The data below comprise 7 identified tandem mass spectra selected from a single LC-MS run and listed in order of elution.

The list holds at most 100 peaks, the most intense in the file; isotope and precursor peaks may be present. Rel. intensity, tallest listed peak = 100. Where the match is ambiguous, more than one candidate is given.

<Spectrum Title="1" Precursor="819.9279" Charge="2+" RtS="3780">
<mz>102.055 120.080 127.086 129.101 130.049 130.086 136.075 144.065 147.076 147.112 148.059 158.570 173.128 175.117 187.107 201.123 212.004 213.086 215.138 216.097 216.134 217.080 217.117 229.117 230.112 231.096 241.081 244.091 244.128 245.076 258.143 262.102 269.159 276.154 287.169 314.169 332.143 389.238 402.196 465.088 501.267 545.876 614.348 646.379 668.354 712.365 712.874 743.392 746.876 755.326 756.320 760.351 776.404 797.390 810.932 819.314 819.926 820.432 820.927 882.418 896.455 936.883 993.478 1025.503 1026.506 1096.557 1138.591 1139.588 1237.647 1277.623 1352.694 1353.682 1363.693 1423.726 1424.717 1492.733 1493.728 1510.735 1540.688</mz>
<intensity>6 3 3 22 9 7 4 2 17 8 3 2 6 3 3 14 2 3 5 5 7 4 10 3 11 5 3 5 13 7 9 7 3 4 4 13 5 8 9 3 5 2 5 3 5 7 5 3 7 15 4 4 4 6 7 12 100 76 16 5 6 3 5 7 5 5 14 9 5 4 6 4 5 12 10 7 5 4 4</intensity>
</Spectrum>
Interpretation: SKADVIEVEGTVLEK and a sodium ion in place of a proton (+21.982 Da), position not fixed by the fragments
Probability correct: 90%
Fragment ions: imm(E) = 102.055 | y1-18 = 129.101 | y1-17 = 130.086 | y1 = 147.112 | internal TV-28 = 173.128 | internal TV = 201.123 | b2 = 216.134 | internal EV = 229.117 | y2-18 = 258.143 | b3-18 = 269.159 | y2 = 276.154 | b3 = 287.169 | y3 = 389.238 | b4 = 402.196 | b5 = 501.267 | b6 = 614.348 | y6 = 646.379 | y13(2+) = 712.365 | b7 = 743.392 | b14(2+) = 746.876 | y14(2+) = 776.404 | y7 = 797.390 | prec-18(2+) = 810.932 | prec(2+) = 819.926 | prec(2+) isotope = 820.432 | prec(2+) 2nd isotope = 820.927 | y8 = 896.455 | b9 = 993.478 | y9 = 1025.503 | y9 isotope = 1026.506 | y10 = 1138.591 | y10 isotope = 1139.588 | y11 = 1237.647 | y12 = 1352.694 | b13 = 1363.693 | y13 = 1423.726 | b14 = 1492.733 | b14 isotope = 1493.728

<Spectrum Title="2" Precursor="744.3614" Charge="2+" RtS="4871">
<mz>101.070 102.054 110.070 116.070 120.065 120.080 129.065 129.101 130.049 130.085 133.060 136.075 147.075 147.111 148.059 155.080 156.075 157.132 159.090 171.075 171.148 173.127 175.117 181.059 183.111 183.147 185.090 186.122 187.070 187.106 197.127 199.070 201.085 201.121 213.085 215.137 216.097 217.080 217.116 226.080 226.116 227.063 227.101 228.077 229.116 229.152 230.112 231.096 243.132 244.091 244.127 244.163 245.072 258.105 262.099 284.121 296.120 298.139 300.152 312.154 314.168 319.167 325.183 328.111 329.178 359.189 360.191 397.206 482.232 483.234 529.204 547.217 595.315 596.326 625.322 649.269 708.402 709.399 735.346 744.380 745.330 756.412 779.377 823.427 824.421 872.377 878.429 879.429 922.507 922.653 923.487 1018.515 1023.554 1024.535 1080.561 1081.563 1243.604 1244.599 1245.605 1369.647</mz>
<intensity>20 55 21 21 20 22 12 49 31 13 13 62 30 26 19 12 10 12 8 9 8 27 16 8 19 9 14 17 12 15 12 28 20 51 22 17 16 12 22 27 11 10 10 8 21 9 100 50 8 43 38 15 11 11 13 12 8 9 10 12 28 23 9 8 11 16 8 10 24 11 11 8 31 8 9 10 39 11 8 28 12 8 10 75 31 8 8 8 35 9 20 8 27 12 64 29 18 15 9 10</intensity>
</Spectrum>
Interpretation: ENYGTVDILYGSR via the M+1 peak
Probability correct: 99%
Fragment ions: a1 = 102.054 | imm(Y) = 136.075 | y1 = 175.117 | a2 = 216.097 | b2-18 = 226.080 | b2-17 = 227.063 | b2 = 244.091 | y3 = 319.167 | y4 = 482.232 | y4 isotope = 483.234 | b5-18 = 547.217 | y5 = 595.315 | y6 = 708.402 | y6 isotope = 709.399 | prec-17(2+) = 735.346 | y7 = 823.427 | y10 = 1080.561 | y10 isotope = 1081.563

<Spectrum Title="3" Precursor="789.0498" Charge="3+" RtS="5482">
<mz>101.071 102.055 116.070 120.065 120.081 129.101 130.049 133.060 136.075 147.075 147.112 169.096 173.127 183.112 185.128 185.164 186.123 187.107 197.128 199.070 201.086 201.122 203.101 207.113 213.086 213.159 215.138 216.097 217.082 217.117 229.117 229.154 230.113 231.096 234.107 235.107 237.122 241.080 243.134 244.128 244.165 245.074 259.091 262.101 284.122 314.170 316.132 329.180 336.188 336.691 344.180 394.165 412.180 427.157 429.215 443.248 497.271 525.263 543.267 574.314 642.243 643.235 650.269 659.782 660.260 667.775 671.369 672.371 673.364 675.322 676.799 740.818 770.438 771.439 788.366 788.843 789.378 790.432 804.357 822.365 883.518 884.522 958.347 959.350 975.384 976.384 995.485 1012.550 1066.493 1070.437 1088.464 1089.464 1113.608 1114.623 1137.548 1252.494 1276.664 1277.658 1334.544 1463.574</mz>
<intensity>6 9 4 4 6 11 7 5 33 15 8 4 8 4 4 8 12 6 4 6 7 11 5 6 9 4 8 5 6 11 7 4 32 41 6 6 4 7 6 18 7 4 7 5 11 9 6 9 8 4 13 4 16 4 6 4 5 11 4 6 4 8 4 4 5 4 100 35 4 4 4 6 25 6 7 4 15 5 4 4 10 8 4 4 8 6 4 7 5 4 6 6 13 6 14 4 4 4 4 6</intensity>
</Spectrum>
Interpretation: GNTGDNTPAM(ox)IYTEIVPGEQIK via the M+1 peak
Probability correct: 98%
Fragment ions: imm(Q) = 101.071 | imm(E) = 102.055 | y1-18 = 129.101 | imm(Y) = 136.075 | y1 = 147.112 | internal PGE = 284.122 | internal PAM(ox) = 316.132 | y6(2+) = 336.188 | y6(2+) isotope = 336.691 | internal TEI = 344.180 | internal PGEQ = 412.180 | b5-18 = 427.157 | internal PAM(ox)I = 429.215 | internal TEIV = 443.248 | internal PGEQI = 525.263 | y5 = 574.314 | b7-18 = 642.243 | b7-17 = 643.235 | b7 = 660.260 | y6 = 671.369 | y6 isotope = 672.371 | y7 = 770.438 | y7 isotope = 771.439 | y8 = 883.518 | y8 isotope = 884.522 | b10-17 = 958.347 | b10-17 isotope = 959.350 | b10 = 975.384 | b10 isotope = 976.384 | y9 = 1012.550 | b11-18 = 1070.437 | b11 = 1088.464 | b11 isotope = 1089.464 | y10 = 1113.608 | y11 = 1276.664 | y11 isotope = 1277.658 | b13-18 = 1334.544

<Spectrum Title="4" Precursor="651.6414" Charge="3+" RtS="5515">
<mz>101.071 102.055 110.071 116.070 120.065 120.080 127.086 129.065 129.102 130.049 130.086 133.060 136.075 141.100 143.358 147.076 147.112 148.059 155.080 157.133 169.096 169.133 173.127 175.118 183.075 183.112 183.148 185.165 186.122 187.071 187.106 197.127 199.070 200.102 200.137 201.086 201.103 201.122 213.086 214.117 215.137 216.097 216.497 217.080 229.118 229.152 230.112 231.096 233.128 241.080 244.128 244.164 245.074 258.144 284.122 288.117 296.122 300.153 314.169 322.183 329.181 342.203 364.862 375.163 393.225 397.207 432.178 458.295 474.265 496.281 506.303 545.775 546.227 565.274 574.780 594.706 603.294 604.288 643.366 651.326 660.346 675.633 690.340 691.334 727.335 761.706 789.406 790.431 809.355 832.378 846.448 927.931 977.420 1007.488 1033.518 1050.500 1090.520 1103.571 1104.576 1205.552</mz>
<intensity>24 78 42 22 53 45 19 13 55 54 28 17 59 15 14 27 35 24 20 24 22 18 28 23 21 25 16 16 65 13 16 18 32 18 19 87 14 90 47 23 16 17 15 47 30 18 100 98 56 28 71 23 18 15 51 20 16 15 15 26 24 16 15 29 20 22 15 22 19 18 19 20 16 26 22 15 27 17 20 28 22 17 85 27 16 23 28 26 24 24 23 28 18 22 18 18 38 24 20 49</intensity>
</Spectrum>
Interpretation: EEPYNLGDNEFHLAFR via the M+2 peak
Probability correct: 95%
Fragment ions: a1 = 102.055 | imm(H) = 110.071 | imm(F) = 120.080 | imm(Y) = 136.075 | y1 = 175.118 | a2 = 231.096 | b2-18 = 241.080 | y2 = 322.183 | internal PYN = 375.163 | y3 = 393.225 | y4 = 506.303 | y9(2+) = 574.780 | y10(2+) = 603.294 | y5 = 643.366 | y6 = 790.431 | y8 = 1033.518 | y10 = 1205.552

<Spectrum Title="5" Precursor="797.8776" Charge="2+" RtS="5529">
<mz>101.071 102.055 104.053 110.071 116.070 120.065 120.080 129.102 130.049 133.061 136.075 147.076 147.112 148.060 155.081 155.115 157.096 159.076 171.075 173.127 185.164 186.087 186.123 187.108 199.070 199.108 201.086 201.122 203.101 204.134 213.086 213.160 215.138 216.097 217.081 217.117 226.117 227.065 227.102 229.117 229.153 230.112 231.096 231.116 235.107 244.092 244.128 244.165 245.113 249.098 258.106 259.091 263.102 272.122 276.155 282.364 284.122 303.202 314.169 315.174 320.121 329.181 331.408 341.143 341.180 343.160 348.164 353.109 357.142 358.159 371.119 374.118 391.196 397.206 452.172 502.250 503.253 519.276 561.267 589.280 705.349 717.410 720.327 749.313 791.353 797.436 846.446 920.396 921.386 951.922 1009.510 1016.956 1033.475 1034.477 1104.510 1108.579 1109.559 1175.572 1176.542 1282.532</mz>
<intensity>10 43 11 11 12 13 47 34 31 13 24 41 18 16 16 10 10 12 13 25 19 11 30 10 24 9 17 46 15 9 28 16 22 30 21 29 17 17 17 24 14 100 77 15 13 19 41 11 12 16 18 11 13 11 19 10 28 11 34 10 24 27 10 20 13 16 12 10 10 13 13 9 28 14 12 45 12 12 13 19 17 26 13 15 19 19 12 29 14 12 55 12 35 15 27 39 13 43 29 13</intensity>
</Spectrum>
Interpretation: FDGVAAIEAMSPEEK via the M+1 peak
Probability correct: 99%
Fragment ions: imm(E) = 102.055 | imm(M) = 104.053 | imm(F) = 120.080 | y1-18 = 129.102 | y1 = 147.112 | a2 = 235.107 | b2 = 263.102 | y2 = 276.155 | b3 = 320.121 | y4 = 502.250 | y4 isotope = 503.253 | b6 = 561.267 | y5 = 589.280 | y6 = 720.327 | y7 = 791.353 | y8 = 920.396 | y9 = 1033.475 | y9 isotope = 1034.477 | y10 = 1104.510 | y11 = 1175.572

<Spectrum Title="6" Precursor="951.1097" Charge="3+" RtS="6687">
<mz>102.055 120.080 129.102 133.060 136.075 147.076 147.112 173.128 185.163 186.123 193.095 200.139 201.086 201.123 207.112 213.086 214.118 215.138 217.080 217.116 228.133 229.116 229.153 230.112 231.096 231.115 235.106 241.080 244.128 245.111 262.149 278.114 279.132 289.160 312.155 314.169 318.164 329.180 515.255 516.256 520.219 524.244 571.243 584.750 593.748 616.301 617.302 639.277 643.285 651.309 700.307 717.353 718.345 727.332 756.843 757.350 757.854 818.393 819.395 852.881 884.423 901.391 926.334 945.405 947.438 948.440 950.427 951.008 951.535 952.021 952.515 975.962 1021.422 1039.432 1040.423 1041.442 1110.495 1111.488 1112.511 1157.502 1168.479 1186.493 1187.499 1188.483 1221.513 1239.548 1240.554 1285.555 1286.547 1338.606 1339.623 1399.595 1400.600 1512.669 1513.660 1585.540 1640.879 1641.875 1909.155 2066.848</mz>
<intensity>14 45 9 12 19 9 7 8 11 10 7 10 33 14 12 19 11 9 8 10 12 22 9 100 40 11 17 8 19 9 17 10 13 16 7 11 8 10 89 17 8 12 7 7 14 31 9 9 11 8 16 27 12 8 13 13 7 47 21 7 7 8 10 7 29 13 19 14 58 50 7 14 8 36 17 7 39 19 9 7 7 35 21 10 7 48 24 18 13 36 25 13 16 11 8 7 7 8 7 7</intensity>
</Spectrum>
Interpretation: GSHEIDGDDLFVNIVEYETTTPENR via the M+1 peak
Probability correct: 99%
Fragment ions: imm(E) = 102.055 | imm(F) = 120.080 | imm(Y) = 136.075 | internal VN-28 = 186.123 | internal NI-28 = 200.139 | internal ID-28 = 201.123 | internal ET-18 = 213.086 | internal VN = 214.118 | internal NI = 228.133 | internal ID = 229.116 | internal ET = 231.096 | y2 = 289.160 | y4 = 515.255 | y4 isotope = 516.256 | b10(2+) = 520.219 | b5 = 524.244 | b11-18(2+) = 584.750 | b11(2+) = 593.748 | y5 = 616.301 | y5 isotope = 617.302 | b6 = 639.277 | b12(2+) = 643.285 | b13(2+) = 700.307 | y6 = 717.353 | b14(2+) = 756.843 | b14(2+) isotope = 757.350 | b14(2+) 2nd isotope = 757.854 | y7 = 818.393 | y7 isotope = 819.395 | b9 = 926.334 | y8 = 947.438 | y8 isotope = 948.440 | b10-18 = 1021.422 | b10 = 1039.432 | y9 = 1110.495 | b11-18 = 1168.479 | b11 = 1186.493 | b11 isotope = 1187.499 | y10-18 = 1221.513 | y10 = 1239.548 | y10 isotope = 1240.554 | b12 = 1285.555 | y11 = 1338.606 | b13 = 1399.595 | b13 isotope = 1400.600 | b14 = 1512.669 | b14 isotope = 1513.660

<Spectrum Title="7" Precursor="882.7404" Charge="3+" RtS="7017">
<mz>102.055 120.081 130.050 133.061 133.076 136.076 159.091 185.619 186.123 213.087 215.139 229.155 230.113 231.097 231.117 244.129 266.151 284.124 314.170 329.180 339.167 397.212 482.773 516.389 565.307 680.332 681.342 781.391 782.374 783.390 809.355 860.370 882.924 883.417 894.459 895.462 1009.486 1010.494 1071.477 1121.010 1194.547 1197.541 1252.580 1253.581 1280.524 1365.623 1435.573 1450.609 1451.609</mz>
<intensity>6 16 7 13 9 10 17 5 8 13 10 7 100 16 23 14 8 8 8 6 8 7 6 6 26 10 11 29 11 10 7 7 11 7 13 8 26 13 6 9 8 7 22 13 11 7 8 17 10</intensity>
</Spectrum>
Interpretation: GGEYDEIRDNMLGWDITDYGLGR via the M+1 peak
Probability correct: 90%
Fragment ions: imm(E) = 102.055 | imm(Y) = 136.076 | imm(W) = 159.091 | y5 = 565.307 | y6 = 680.332 | y7 = 781.391 | y8 = 894.459 | y8 isotope = 895.462 | y9 = 1009.486 | y9 isotope = 1010.494 | y11 = 1252.580 | y11 isotope = 1253.581 | b11 = 1280.524 | b13 = 1450.609 | b13 isotope = 1451.609

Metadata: Sample source (organism): Blautia producta ATCC 27340 = DSM 2950. These conditions combined YCFA or BHI medium, different pH values and supplements (yeast extract, short-chain fatty acids or LPS). Full proteomes and low-molecular-weight fractions (after acidic or basic depletion of large proteins) were analysed by bottom-up proteomics, and two conditions were also analysed by top-down proteomics. Recorded for this sample: strain: DSM 2950; genome: CP039126; material: cells; time: exponential phase; medium: YCFA; extract: low-molecular-weight fraction, basic depletion (ACN/TEAB). The protease used was trypsin. Spectra were acquired by HCD fragmentation.